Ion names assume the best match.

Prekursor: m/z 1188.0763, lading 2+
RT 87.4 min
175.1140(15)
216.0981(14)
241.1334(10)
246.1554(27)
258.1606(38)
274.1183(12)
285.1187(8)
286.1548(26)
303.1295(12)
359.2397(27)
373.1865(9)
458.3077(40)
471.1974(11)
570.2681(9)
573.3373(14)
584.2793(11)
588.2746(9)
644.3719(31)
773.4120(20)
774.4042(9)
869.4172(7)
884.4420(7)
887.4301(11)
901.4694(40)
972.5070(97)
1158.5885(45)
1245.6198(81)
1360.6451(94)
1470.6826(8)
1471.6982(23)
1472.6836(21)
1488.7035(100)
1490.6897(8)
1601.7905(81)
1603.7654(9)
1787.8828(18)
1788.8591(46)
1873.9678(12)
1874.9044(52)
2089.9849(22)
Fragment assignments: 1488.7035 y13; 972.5070 y9; 1360.6451 y12; 1601.7905 y14; 1245.6198 y11; 1874.9044 y16; 1158.5885 y10; 901.4694 y8; 458.3077 y4; 258.1606 a2; 644.3719 y6; 359.2397 y3; 246.1554 y2; 286.1548 b2; 2089.9849 y18; 773.4120 y7; 1787.8828 y15; 573.3373 y5; 216.0981 int SQ; 274.1183 int SW; 303.1295 int SQS; 373.1865 b3; 588.2746 b5; 570.2681 b5-H2O; 1470.6826 y13-H2O; 285.1187 int SQS-H2O; 884.4420 y8-NH3
Peptide matches: {"WVSQSWLQDSWAQEADVIAR": "99%"}
PTMs: none | Calculated monoisotopic mass: 2374.1342 Da | Backbone bonds with an ion: 17 of 19 | Taxon: Sordaria macrospora | Precursor neutral mass: 2374.138 Da

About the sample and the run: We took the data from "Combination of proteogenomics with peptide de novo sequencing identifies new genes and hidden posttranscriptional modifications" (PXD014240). The sample was obtained from Sordaria macrospora. Sample conditions: strain: R19027 (wild type); genotype: wild type; genome: PRJNA391581; material: mycelium; time: 7 days; medium: BMM liquid medium; method: trypsin digestion, pH 8. Enzyme used for proteolysis: trypsin.